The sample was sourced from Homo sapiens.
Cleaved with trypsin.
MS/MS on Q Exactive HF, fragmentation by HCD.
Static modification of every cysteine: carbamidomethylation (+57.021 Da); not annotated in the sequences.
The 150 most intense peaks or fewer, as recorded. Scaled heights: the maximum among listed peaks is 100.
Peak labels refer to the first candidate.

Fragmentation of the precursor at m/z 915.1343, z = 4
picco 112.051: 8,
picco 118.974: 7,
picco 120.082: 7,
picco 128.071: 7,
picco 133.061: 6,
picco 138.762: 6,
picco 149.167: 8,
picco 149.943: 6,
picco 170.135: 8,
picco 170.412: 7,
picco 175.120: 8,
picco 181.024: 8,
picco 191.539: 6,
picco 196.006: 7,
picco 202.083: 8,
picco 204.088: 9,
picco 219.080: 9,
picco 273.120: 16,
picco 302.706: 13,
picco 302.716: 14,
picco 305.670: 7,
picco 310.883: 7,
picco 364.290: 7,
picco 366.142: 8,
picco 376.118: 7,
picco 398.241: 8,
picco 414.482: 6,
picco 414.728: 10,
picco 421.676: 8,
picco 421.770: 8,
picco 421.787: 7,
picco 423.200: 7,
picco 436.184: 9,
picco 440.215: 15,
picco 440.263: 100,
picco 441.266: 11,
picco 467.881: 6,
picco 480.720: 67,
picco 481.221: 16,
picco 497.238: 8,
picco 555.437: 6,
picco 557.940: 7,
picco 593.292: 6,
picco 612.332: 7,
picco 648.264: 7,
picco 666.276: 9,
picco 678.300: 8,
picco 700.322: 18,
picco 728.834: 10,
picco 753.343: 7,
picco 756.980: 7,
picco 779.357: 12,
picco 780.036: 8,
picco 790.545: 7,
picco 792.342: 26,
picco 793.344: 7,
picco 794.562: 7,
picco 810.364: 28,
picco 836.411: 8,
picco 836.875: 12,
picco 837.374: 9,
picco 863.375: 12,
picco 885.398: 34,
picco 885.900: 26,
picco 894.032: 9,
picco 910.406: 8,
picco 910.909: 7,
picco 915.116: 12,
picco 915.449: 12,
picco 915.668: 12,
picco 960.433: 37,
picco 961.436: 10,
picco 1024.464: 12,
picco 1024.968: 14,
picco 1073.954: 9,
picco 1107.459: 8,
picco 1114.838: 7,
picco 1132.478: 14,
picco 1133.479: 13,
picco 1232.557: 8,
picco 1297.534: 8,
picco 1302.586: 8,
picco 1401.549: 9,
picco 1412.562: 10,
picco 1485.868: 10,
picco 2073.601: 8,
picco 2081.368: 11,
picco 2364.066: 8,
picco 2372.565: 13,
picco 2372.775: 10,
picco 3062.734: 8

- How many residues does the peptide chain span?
  Number of residues: 36.

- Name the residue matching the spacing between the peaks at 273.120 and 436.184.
  The residue mass of tyrosine (Y) is 163.063, which matches the gap of 163.064.

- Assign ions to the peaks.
  175.12: y1, 202.08: b2, 273.12: b3, 376.12: int DME, 436.18: b4, 440.22: int PGLGD, 440.26: y4, 441.27: y4 iso1, 480.72: y10^2, 481.22: y10^2 iso1, 648.26: b6-18, 666.28: b6, 678.30: y6, 700.32: y15^2, 728.83: y16^2, 779.36: b7, 792.34: y8, 793.34: y8 iso1, 836.41: y19-98^2, 836.88: y18^2, 837.37: y18^2 iso1, 863.38: y9, 885.40: y19^2, 885.90: y19^2 iso1, 960.43: y10, 961.44: y10 iso1, 1132.48: y12, 1133.48: y12 iso1, 1297.53: b12, 1302.59: y14, 1412.56: b13

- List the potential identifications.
  NSAYTELGDSCVDMETDPSEGPGLGDPAGGGT[Phospho]PPAR (0.99)

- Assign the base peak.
  The ion observed at m/z 440.263 is y4. It represents the last 4 residues (PPAR), charge 1+.

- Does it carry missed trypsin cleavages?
  No site was missed.

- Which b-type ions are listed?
  b2, b3, b4, b6, b7, b12 and b13.

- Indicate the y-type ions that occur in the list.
  y1, y4, y6, y8, y9, y10, y12, y14, y15, y16, y18 and y19.